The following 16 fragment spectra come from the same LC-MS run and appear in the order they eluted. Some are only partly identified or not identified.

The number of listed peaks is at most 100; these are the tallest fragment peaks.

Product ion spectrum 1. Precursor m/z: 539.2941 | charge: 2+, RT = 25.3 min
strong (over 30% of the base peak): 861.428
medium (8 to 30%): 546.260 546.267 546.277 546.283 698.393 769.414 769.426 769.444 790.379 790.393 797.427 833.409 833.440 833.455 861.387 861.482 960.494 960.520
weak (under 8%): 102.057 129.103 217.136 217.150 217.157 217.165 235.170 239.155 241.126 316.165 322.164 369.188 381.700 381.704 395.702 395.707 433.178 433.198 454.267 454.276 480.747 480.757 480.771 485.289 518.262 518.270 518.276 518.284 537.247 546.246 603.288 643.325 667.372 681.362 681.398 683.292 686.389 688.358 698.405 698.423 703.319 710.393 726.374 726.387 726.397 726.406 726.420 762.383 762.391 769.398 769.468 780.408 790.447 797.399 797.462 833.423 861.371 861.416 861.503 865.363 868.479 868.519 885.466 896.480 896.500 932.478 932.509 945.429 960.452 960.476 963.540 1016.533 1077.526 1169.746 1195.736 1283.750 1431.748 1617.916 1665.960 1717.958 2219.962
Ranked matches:
1) REM(ox)IPFAVV [highly likely, 90%]
Monoisotopic mass: 1076.5689 Da; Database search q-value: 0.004; Observed mass: 1076.574 Da; Stretches of unproven order: R1-M3
Explained peaks: {"y2": 217.157, "b3": 433.178, "b4": 546.267, "b5": 643.325, "b5^2": 322.164, "b6": 790.393, "b6^2": 395.702, "b7": 861.428, "b8": 960.494, "b8^2": 480.757, "b3-CH4SO": 369.188, "b6-CH4SO": 726.397, "b7-CH4SO": 797.427, "b8-CH4SO": 896.500, "a4": 518.276, "a7": 833.440, "a8": 932.509, "int PFA": 316.165}

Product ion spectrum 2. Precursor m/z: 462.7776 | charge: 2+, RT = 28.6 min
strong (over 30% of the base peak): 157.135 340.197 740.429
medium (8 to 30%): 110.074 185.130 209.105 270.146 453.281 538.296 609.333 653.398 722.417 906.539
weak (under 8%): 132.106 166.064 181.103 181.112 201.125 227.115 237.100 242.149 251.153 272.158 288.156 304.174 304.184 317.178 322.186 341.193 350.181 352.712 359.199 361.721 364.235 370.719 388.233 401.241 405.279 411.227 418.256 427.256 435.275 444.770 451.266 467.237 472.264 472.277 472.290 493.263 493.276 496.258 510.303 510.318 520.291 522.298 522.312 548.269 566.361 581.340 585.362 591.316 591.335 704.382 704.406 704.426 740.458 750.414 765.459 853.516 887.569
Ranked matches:
1) ALSSLIHAL [almost certain, 98%]
Monoisotopic mass: 923.5440 Da; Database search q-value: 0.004; Observed mass: 923.541 Da; Stretches of unproven order: A8-L9
Explained peaks: {"y3": 340.197, "y4": 453.281, "y5": 566.361, "y6": 653.398, "y7": 740.429, "y7^2": 370.719, "y8": 853.516, "y8^2": 427.256, "b2": 185.130, "b3": 272.158, "b4": 359.199, "b5": 472.277, "b6": 585.362, "b7": 722.417, "y3-H2O": 322.186, "y8-H2O^2": 418.256, "b7-H2O": 704.406, "b7-H2O^2": 352.712, "b8-H2O^2": 388.233, "a2": 157.135, "int LS": 201.125, "int HA": 209.105, "int LSS-H2O": 270.146, "int LSS": 288.156, "int LIH": 364.235, "int LSSL": 401.241, "int SLIH": 451.266, "imm(H)": 110.074}

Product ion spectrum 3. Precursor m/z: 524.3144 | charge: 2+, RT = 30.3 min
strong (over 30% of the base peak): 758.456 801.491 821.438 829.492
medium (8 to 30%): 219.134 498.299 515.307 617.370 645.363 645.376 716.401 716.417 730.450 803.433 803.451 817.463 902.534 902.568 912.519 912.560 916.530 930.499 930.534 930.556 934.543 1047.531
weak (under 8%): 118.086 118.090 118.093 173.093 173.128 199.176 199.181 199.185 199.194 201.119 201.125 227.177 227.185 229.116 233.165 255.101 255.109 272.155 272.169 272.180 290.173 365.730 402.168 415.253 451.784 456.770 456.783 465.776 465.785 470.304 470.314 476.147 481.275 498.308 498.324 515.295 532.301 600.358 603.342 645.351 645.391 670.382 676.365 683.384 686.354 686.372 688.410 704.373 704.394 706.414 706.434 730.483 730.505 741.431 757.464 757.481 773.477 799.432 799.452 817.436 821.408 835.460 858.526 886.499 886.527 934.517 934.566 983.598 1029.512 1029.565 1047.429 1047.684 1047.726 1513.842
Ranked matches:
1) LLDRFLATV [almost certain, 98%]
Monoisotopic mass: 1046.6124 Da; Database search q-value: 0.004; Observed mass: 1046.614 Da; Stretches of unproven order: none
Explained peaks: {"y1": 118.086, "y2": 219.134, "y3": 290.173, "y6": 706.434, "y7": 821.438, "y8": 934.543, "b2": 227.177, "b4": 498.299, "b5": 645.376, "b6": 758.456, "b7": 829.492, "b7^2": 415.253, "b8": 930.534, "b8^2": 465.776, "y2-H2O": 201.125, "y6-H2O": 688.410, "y7-H2O": 803.433, "y8-H2O": 916.530, "b4-NH3": 481.275, "b6-NH3": 741.431, "b8-H2O": 912.519, "b8-H2O^2": 456.770, "a2": 199.181, "parent-H2O^2": 515.307, "int AT": 173.093}

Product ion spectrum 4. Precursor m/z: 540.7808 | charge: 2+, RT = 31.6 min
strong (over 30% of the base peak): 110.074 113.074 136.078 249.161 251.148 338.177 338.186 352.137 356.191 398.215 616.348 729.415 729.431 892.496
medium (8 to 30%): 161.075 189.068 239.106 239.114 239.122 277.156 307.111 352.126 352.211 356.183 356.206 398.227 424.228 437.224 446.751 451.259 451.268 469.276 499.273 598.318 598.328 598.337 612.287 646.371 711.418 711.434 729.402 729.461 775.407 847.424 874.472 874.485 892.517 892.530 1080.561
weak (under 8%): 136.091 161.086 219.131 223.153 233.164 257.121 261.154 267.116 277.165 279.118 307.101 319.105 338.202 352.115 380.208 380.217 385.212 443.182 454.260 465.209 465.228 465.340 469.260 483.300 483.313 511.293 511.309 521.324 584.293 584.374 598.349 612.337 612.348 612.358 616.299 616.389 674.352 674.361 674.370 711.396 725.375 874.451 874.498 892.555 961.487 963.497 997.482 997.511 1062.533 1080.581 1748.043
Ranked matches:
1) GMYIFLHTV [highly likely, 95%]
Monoisotopic mass: 1079.5474 Da; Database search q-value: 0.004; Observed mass: 1079.547 Da; Stretches of unproven order: G1-M2, T8-V9
Explained peaks: {"y2": 219.131, "y3": 356.191, "y4": 469.276, "y5": 616.348, "y6": 729.431, "y7": 892.496, "y7^2": 446.751, "b2": 189.068, "b3": 352.137, "b4": 465.209, "b5": 612.287, "b6": 725.375, "y3-H2O": 338.186, "y4-H2O": 451.268, "y5-H2O": 598.337, "y6-H2O": 711.418, "y6-H2O^2": 356.206, "y7-H2O": 874.485, "a2": 161.075, "a4": 437.224, "a5": 584.293, "parent": 1080.561, "int HT": 239.114, "int YI-CO": 249.161, "int YI": 277.156, "imm(H)": 110.074, "imm(Y)": 136.078}

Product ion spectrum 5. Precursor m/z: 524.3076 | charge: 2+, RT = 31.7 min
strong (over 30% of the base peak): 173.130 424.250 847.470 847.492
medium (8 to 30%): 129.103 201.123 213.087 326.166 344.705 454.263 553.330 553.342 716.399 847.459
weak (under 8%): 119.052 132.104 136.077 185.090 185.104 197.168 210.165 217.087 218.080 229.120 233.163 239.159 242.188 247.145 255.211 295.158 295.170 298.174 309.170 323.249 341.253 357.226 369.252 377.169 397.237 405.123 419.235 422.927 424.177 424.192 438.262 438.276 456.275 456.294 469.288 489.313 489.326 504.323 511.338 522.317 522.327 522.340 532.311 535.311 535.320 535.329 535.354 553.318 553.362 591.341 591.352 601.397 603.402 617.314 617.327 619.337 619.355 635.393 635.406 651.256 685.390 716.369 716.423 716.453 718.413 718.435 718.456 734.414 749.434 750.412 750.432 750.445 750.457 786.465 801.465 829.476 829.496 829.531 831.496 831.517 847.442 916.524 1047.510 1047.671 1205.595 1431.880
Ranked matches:
1) SLPDIKVYL [highly likely, 95%]
Monoisotopic mass: 1046.6012 Da; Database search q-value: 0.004; Observed mass: 1046.601 Da; Stretches of unproven order: S1-L2, K6-V7
Explained peaks: {"y1": 132.104, "y2": 295.170, "y4": 522.327, "y5": 635.406, "y6": 750.445, "y7": 847.492, "y7^2": 424.250, "b2": 201.123, "b3": 298.174, "b8": 916.524, "y7-H2O": 829.476, "a2": 173.130, "int IKV": 341.253, "int PDIK": 454.263, "int PDIKVY": 716.399, "imm(Y)": 136.077}

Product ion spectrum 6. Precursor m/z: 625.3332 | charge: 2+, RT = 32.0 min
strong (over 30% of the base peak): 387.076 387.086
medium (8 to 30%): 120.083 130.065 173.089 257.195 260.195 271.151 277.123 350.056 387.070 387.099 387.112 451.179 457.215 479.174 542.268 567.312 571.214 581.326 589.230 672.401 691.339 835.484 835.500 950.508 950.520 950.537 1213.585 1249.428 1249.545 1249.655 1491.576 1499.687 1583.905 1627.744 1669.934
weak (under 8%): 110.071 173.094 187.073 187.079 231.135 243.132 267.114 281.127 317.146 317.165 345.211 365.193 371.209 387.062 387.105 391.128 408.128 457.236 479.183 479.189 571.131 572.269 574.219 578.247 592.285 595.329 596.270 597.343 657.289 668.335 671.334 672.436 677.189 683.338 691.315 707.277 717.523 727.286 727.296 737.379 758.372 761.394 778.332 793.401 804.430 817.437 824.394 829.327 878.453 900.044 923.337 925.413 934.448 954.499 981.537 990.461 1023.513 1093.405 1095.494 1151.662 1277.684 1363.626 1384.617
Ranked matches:
1) GEIDYEAIVKL [highly likely, 85%]
Monoisotopic mass: 1248.6602 Da; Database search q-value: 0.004; Observed mass: 1248.652 Da; Stretches of unproven order: G1-E2, I8-V9, K10-L11
Explained peaks: {"y2": 260.195, "y6": 672.436, "y7": 835.500, "y8": 950.520, "b2": 187.073, "b5": 578.247, "b6": 707.277, "b7": 778.332, "b9": 990.461}

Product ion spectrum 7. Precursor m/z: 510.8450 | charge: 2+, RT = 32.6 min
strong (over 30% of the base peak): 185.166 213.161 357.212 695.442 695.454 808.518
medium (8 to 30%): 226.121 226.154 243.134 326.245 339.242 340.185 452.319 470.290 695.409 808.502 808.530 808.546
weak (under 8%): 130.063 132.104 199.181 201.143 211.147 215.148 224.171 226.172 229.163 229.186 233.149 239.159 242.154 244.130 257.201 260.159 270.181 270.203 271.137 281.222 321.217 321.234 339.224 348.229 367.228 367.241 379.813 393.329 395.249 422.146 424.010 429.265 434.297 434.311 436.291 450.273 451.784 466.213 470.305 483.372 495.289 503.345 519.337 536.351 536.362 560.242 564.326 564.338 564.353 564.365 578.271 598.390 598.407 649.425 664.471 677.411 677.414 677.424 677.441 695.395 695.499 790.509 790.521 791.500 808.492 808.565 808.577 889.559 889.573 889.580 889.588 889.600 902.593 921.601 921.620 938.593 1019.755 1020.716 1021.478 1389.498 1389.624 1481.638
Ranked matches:
1) VLIPKLPQL [almost certain, 99%]
Monoisotopic mass: 1019.6743 Da; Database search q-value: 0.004; Observed mass: 1019.675 Da; Stretches of unproven order: none
Explained peaks: {"y1": 132.104, "y2": 260.159, "y3": 357.212, "y4": 470.290, "y5": 598.390, "y6": 695.442, "y6^2": 348.229, "y7": 808.530, "y8": 921.620, "b2": 213.161, "b3": 326.245, "b6": 664.471, "b8": 889.588, "y2-NH3": 243.134, "y3-NH3": 340.185, "y7-NH3": 791.500, "b8-H2O^2": 436.291, "a2": 185.166, "int PQ": 226.121, "int PK": 226.154, "int IPK": 339.242, "int PKLPQ": 564.353}

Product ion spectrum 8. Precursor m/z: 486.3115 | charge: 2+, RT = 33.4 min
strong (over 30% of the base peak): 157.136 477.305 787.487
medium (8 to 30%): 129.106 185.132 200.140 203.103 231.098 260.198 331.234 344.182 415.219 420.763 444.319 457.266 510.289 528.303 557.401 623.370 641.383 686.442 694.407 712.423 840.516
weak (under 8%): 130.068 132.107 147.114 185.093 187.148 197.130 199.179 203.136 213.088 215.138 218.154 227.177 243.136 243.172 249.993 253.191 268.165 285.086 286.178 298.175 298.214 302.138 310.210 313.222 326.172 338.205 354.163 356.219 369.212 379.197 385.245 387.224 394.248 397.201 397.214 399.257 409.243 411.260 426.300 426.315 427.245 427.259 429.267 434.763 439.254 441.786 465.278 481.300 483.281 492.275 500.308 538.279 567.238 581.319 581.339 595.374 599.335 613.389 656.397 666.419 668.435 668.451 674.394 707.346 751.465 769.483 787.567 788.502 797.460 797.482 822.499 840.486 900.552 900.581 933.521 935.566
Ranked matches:
1) ALTELLAKI [almost certain, 98%]
Monoisotopic mass: 970.6063 Da; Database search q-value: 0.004; Observed mass: 970.608 Da; Stretches of unproven order: none
Explained peaks: {"y2": 260.198, "y3": 331.234, "y4": 444.319, "y5": 557.401, "y6": 686.442, "y7": 787.487, "y7^2": 394.248, "y8": 900.581, "b2": 185.132, "b3": 286.178, "b4": 415.219, "b5": 528.303, "b6": 641.383, "b7": 712.423, "b8": 840.516, "b8^2": 420.763, "y2-NH3": 243.172, "y3-H2O": 313.222, "y6-H2O": 668.435, "y7-H2O": 769.483, "y7-H2O^2": 385.245, "y8-H2O^2": 441.786, "b3-H2O": 268.165, "b4-H2O": 397.214, "b5-H2O": 510.289, "b6-H2O": 623.370, "b7-H2O": 694.407, "b8-H2O": 822.499, "a2": 157.136, "a4": 387.224, "a5": 500.308, "a6": 613.389, "parent-H2O^2": 477.305, "int LT-H2O": 197.130, "int LL-CO": 199.179, "int AK": 200.140, "int TE-CO": 203.103, "int TE-H2O": 213.088, "int LT": 215.138, "int LL": 227.177, "int TE": 231.098, "int EL": 243.136, "int LLA": 298.214, "int LTE-H2O": 326.172, "int ELL-H2O": 338.205, "int LTE": 344.182, "int ELL": 356.219, "int LTEL": 457.266}

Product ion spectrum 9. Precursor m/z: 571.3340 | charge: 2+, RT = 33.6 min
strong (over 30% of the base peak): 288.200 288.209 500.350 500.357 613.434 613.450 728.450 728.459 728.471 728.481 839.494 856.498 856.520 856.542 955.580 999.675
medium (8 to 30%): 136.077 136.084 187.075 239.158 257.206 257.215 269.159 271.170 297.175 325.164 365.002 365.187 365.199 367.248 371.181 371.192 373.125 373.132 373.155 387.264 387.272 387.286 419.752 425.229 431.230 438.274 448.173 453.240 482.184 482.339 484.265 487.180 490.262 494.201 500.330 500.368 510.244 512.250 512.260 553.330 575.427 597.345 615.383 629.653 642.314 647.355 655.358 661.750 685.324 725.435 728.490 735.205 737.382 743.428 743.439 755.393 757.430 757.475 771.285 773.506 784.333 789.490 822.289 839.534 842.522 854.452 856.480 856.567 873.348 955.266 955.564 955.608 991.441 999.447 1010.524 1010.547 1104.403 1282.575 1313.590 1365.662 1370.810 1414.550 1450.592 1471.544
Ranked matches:
1) GEVQDLLVRL [almost certain, 99%]
Monoisotopic mass: 1140.6503 Da; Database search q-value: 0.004; Observed mass: 1140.653 Da; Stretches of unproven order: G1-E2
Explained peaks: {"y2": 288.200, "y3": 387.272, "y4": 500.357, "y5": 613.434, "y6": 728.471, "y7": 856.520, "y8": 955.580, "b2": 187.075, "b6": 642.314, "b7": 755.393, "b8": 854.452, "b9": 1010.547, "y7-NH3": 839.494, "b7-H2O": 737.382}

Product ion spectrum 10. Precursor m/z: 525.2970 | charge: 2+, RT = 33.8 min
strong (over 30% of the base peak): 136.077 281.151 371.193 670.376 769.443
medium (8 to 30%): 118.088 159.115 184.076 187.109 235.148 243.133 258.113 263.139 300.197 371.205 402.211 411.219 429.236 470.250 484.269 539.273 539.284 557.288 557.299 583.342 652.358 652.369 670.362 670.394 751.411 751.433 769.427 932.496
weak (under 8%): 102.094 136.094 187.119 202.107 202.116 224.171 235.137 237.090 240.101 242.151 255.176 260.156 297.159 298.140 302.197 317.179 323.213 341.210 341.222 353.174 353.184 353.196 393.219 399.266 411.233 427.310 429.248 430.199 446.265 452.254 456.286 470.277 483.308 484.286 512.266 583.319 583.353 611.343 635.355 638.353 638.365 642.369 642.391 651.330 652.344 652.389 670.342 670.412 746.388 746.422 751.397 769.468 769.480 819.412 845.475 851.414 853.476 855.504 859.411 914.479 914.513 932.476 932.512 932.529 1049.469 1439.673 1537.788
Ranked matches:
1) SVIEQIVYV [almost certain, 98%]
Monoisotopic mass: 1048.5805 Da; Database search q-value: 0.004; Observed mass: 1048.579 Da; Stretches of unproven order: S1-V2
Explained peaks: {"y1": 118.088, "y2": 281.151, "b2": 187.109, "b3": 300.197, "b4": 429.236, "b5": 557.288, "b6": 670.376, "b7": 769.443, "b8": 932.512, "y2-H2O": 263.139, "y7-H2O": 845.475, "b4-H2O": 411.219, "b5-H2O": 539.284, "b6-H2O": 652.369, "b7-H2O": 751.433, "b8-H2O": 914.513, "a2": 159.115, "int QI": 242.151, "int IE": 243.133, "int QIV": 341.222, "int IEQ-H2O": 353.184, "int IEQ": 371.193, "imm(Y)": 136.077}

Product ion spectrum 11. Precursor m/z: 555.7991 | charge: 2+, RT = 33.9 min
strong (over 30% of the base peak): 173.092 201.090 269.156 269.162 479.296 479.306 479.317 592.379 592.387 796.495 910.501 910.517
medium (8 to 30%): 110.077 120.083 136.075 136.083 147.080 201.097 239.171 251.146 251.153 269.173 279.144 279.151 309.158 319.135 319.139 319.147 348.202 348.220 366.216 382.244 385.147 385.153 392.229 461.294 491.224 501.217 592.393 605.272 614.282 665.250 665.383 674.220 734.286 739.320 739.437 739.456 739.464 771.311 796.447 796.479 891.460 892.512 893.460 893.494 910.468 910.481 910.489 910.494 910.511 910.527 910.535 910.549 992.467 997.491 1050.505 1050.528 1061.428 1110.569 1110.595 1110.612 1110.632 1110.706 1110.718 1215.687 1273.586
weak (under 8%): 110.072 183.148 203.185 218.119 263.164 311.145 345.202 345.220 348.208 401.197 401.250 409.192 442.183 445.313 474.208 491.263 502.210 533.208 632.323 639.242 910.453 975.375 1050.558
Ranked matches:
1) AENGFLPIHL [almost certain, 99%]
Monoisotopic mass: 1109.5869 Da; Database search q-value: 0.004; Observed mass: 1109.584 Da; Stretches of unproven order: A1-E2, H9-L10
Explained peaks: {"y2": 269.162, "y3": 382.244, "y4": 479.296, "y5": 592.379, "y6": 739.456, "y7": 796.479, "y8": 910.517, "b2": 201.090, "y2-H2O": 251.153, "y8-NH3": 893.494, "b5-H2O": 501.217, "b6-H2O": 614.282, "a2": 173.092, "parent": 1110.595, "int NGF": 319.139, "int PIH": 348.202, "imm(H)": 110.072, "imm(F)": 120.083}

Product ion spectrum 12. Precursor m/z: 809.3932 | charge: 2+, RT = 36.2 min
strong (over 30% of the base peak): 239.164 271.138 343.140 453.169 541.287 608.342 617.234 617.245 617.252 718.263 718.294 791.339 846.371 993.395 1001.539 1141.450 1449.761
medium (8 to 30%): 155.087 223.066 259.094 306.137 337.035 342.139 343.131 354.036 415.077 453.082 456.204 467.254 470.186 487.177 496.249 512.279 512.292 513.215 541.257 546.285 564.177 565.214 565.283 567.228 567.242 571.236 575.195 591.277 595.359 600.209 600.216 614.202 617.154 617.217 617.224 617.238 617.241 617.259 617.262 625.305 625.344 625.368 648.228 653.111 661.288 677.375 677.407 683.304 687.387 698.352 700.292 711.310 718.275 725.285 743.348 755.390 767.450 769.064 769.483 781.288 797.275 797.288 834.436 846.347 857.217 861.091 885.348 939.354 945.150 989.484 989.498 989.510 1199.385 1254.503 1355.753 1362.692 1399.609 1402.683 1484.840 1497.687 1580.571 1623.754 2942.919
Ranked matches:
1) GNVLQIFQTPEDQE [highly likely, 90%]
Monoisotopic mass: 1616.7682 Da; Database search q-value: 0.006; Observed mass: 1616.772 Da; Stretches of unproven order: G1-V3, L4-Q5, P10-E14
Explained peaks: {"y5": 617.241, "y6": 718.294, "y7": 846.347, "b3": 271.138, "b5": 512.279, "b6": 625.368, "b9": 1001.539, "y2-NH3": 259.094, "y5-NH3": 600.216, "b6-NH3": 608.342}

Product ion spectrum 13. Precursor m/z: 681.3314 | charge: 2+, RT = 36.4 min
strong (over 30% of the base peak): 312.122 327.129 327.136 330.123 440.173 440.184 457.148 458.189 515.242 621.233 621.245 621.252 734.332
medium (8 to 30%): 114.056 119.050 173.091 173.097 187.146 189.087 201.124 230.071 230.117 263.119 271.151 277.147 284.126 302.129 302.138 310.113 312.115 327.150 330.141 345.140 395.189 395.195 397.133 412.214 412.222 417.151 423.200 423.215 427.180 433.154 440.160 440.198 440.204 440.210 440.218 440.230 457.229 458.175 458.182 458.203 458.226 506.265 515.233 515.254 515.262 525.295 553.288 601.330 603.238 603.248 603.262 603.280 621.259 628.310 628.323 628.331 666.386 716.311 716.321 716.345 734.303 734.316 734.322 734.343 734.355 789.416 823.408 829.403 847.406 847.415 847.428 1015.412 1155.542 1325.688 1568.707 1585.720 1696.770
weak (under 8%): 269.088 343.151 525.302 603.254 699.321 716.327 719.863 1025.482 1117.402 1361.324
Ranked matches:
1) (ac)-ADTQYILPNDIG [highly likely, 95%]
Monoisotopic mass: 1360.6511 Da; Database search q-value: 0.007; Observed mass: 1360.648 Da; Stretches of unproven order: D2-T3, P8-G12
Explained peaks: {"y5": 515.242, "y6": 628.331, "b1": 114.056, "b3": 330.123, "b4": 458.189, "b5": 621.252, "b6": 734.332, "b7": 847.415, "b3-H2O": 312.122, "b4-H2O": 440.173, "b5-H2O": 603.238, "b6-H2O": 716.327, "b7-H2O": 829.403, "b10-H2O": 1155.542, "a3": 302.138, "int PND": 327.129, "int DTQ": 345.140, "int LPND": 440.210}

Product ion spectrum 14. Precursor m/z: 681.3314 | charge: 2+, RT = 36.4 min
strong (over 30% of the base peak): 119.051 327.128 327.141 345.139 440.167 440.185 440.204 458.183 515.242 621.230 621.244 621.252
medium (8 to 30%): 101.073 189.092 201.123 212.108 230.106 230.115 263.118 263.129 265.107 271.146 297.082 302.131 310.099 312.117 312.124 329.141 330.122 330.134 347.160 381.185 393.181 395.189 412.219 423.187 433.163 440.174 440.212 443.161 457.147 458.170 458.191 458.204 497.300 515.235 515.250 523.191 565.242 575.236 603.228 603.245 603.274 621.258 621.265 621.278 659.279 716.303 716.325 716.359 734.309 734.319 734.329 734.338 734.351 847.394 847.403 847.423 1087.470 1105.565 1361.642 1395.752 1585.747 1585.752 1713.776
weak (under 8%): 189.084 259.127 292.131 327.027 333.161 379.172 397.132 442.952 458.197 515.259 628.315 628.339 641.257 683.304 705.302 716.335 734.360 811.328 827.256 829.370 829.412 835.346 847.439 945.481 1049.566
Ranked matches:
1) (ac)-ADTQYILPNDIG [highly likely, 90%]
Monoisotopic mass: 1360.6511 Da; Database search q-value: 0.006; Observed mass: 1360.648 Da; Stretches of unproven order: A1-T3, P8-G12
Explained peaks: {"y5": 515.250, "y6": 628.339, "b3": 330.134, "b4": 458.191, "b5": 621.252, "b6": 734.338, "b7": 847.423, "b3-H2O": 312.117, "b4-H2O": 440.174, "b5-H2O": 603.245, "b6-H2O": 716.325, "b7-H2O": 829.412, "a3": 302.131, "imm(Q)": 101.073}

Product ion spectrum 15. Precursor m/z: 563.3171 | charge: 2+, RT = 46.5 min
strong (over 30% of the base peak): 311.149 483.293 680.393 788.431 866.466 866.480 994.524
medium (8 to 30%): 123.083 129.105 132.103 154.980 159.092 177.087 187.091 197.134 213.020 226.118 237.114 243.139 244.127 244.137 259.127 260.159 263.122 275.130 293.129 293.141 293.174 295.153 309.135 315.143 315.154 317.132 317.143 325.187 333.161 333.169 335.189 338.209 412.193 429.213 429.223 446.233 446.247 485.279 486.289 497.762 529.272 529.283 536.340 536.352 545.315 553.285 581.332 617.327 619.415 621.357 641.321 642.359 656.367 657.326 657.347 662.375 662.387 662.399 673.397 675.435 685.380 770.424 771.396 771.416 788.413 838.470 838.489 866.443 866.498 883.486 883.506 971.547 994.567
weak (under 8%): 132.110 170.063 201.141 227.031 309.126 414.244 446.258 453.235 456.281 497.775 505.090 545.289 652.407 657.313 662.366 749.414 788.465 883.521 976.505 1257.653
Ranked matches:
1) (pyro)-QLIDKVWQL [highly likely, 95%]
Monoisotopic mass: 1124.6230 Da; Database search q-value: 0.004; Observed mass: 1124.620 Da; Stretches of unproven order: Q1-I3
Explained peaks: {"y1": 132.103, "y2": 260.159, "y3": 446.233, "y4": 545.315, "y5": 673.397, "y6": 788.431, "b3": 338.209, "b4": 453.235, "b5": 581.332, "b6": 680.393, "b7": 866.480, "b8": 994.524, "b8^2": 497.775, "y3-NH3": 429.213, "y5-NH3": 656.367, "y6-H2O": 770.424, "y6-NH3": 771.396, "y7-H2O": 883.506, "b6-H2O": 662.387, "a6": 652.407, "a7": 838.489, "int IDKV": 456.281, "imm(W)": 159.092}

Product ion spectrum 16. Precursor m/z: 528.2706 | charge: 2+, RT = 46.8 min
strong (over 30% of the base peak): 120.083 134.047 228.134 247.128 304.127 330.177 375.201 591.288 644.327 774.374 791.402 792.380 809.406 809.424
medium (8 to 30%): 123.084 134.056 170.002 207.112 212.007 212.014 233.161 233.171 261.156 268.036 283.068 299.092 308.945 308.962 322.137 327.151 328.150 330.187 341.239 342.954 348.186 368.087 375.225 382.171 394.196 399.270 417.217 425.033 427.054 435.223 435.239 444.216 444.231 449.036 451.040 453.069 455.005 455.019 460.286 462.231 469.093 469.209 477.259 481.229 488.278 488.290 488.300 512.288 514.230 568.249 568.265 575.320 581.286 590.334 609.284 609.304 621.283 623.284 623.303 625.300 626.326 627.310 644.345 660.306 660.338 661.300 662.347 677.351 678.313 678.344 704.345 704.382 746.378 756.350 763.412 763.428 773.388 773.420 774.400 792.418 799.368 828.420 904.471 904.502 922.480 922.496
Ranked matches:
1) FLSNLSFLD [about even, 50%]
2) FLSNLSFID [about even, 50%]
Observed mass: 1054.527 Da
Explained peaks, taking the likeliest candidate: {"y1": 134.047, "y2": 247.128, "y3": 394.196, "y4": 481.229, "b2": 261.156, "b3": 348.186, "b4": 462.231, "b5": 575.320, "b6": 662.347, "b7": 809.424, "b8": 922.496, "b3-H2O": 330.177, "b4-H2O": 444.231, "b6-H2O": 644.345, "b7-H2O": 791.402, "b7-NH3": 792.380, "b8-H2O": 904.502, "a2": 233.161, "imm(F)": 120.083}

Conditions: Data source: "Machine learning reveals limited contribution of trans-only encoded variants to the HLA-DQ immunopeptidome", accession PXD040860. Taxon: Homo sapiens. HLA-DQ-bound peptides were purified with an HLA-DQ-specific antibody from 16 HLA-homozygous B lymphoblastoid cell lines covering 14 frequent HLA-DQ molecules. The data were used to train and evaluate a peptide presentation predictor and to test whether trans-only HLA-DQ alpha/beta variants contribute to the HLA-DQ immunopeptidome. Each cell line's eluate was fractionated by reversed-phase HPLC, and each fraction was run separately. Experimental condition: run type: fraction series; strain: IHW09084; material: HLA-homozygous B lymphoblastoid cells; medium: RPMI with 15% fetal bovine serum and sodium pyruvate; extract: HLA-DQ-bound peptides (SPVL3 antibody affinity eluate); fraction: RP-HPLC fraction 24. No digest: the peptides were measured without adding a protease. Instrument: TripleTOF 5600.